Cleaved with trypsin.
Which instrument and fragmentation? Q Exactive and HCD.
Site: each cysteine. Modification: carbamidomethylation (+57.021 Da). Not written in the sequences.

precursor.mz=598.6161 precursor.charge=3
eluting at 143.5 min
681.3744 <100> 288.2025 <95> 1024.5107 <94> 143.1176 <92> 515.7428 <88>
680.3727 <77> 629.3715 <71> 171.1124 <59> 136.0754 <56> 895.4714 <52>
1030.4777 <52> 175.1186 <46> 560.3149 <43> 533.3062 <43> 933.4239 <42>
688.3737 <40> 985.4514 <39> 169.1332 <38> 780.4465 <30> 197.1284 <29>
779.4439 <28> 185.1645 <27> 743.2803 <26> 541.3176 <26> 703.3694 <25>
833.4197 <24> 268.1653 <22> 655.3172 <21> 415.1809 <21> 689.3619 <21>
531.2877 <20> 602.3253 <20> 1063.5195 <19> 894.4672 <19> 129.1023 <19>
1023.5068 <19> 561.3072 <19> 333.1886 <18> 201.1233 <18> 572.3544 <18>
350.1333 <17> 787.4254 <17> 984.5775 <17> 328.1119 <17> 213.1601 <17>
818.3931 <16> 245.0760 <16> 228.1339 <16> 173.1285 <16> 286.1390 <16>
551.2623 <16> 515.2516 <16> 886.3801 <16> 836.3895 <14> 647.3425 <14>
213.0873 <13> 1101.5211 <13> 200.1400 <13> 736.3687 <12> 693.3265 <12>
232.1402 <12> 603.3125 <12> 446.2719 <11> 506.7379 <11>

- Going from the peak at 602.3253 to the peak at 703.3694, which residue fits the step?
  Taking the difference yields 101.0441, in agreement with threonine (T), residue mass 101.0477.

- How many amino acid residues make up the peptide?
  16 residues in total.

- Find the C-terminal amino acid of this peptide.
  It is arginine (R).

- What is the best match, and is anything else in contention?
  {"EGYFPVAPN[Deamidated]DTAQDIR": "high"}

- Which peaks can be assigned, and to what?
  {"imm Y": 136.0754, "y1": 175.1186, "internal PVA": 268.1653, "y2": 288.2025, "internal PN[Deamidated]D": 328.1119, "b3": 350.1333, "y9-H2O++": 506.7379, "y9++": 515.7428, "y4": 531.2877, "y10++": 551.2623, "y5": 602.3253, "b6": 693.3265, "y6": 703.3694, "y7": 818.3931, "y8": 933.4239, "y9": 1030.4777, "y10": 1101.5211}

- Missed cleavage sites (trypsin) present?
  None.

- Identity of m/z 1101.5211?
  The annotation at m/z 1101.5211 is y10, which stands for the last 10 residues (APNDTAQDIR), charge 1+.

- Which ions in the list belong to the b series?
  b3 and b6.

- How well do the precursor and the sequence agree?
  theoretical_mz=598.6162; error=-0.2 ppm.